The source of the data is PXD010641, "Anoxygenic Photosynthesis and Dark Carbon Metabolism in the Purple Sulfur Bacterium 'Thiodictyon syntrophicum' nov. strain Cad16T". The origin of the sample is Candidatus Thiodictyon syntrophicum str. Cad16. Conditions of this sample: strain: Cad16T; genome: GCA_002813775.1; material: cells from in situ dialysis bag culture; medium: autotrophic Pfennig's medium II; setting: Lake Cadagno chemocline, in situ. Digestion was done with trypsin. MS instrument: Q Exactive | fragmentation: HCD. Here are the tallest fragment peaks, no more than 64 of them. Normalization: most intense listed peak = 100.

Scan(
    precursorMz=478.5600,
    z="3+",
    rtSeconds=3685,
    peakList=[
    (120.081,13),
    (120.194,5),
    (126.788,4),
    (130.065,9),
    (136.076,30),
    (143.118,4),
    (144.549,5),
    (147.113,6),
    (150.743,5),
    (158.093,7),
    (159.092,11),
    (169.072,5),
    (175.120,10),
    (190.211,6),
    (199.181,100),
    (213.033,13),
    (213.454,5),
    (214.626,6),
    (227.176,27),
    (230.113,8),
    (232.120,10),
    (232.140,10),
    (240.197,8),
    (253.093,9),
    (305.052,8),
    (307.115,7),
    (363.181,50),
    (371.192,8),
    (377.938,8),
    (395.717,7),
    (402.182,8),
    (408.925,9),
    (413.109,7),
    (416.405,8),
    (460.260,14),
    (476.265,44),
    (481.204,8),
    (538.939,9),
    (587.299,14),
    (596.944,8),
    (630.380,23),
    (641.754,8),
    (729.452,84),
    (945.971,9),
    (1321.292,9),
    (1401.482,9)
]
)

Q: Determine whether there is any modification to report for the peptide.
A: No, none.

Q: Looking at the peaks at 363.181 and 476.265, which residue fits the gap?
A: Gap 113.084: leucine or isoleucine (L/I), residue mass 113.084.

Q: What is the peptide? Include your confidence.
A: IDHDWYQLMGR
Probability: 99%
Could also be: none

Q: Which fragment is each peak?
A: {"y1": 175.120, "y2": 232.140, "y3": 363.181, "y4": 476.265, "b4": 481.204, "y1-NH3": 158.093, "y5-NH3": 587.299, "immonium Y": 136.076, "immonium W": 159.092}